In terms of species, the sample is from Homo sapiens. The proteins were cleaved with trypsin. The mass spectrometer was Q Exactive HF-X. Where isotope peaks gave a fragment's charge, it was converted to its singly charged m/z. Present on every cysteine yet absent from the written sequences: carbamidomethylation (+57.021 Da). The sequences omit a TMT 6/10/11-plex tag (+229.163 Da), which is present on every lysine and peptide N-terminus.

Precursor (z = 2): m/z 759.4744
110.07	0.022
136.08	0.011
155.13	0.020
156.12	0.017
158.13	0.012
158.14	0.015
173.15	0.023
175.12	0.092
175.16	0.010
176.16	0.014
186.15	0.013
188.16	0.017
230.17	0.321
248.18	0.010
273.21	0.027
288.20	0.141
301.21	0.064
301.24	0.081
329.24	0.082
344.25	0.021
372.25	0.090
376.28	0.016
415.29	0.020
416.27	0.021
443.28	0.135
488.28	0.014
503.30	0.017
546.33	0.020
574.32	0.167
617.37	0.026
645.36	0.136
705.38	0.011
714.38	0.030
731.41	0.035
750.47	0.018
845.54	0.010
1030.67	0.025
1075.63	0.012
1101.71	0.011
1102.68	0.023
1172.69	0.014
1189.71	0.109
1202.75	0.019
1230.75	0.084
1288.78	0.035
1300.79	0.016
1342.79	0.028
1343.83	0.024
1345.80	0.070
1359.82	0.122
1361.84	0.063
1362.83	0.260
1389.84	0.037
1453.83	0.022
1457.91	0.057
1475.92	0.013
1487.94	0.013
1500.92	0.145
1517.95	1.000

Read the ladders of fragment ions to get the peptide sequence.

Precursor neutral mass is 1516.934 Da (m/z 759.4744, charge state 2+).

y ladder from the C-terminus, baseline water + proton = 19.018:
y1 175.12: +156.10 = R
y2 288.20: +113.08 = L/I
y4 488.28: +200.08 = a gap that may be A + E (this step gives no order)
y5 845.54: +357.26 = K(+229.16)
y(n) 1102.68: +257.14 = a gap that may be R + T (this step gives no order)
y(n) 1189.71: +87.03 = S
Last y ion to whole peptide (MH+): 328.23 = V with the terminal +229.16

b series, N-terminal residue first, counted from a proton (1.007):
b1 329.24: +328.23 = V with the terminal +229.16
b2 416.27: +87.03 = S
b3 503.30: +87.03 = S
b(n) 1030.67: +527.37 = a gap, not read here
b(n) 1101.71: +71.04 = A
b(n) 1230.75: +129.04 = E
b(n) 1343.83: +113.08 = L/I
From the last b ion up to MH+ less water: 156.10 = R

The complement of y 845.54 lies 170.11 from b 503.30: a gap that may be A + V, or G + L/I (this step gives no order)

Putting the steps together: VSS<170.11>KAELR. This is not a full sequence. L stands for leucine or isoleucine, which have the same mass.

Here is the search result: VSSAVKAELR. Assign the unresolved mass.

Gap 170.11 -> AV (170.106)
Whole peptide: calculated 1516.934 Da, measured 1516.934.

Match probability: 99%
Annotation: 175.12 = y1, 288.20 = y2, 488.28 = y4, 845.54 = y5, 1102.68 = y8, 1189.71 = y9, 329.24 = b1, 416.27 = b2, 503.30 = b3, 1030.67 = b6, 1101.71 = b7, 1230.75 = b8, 1343.83 = b9, 1172.69 = y9-NH3, 301.24 = a1, 1202.75 = a8, 750.47 = prec-H2O++, 1517.95 = prec, 230.17 = tag ion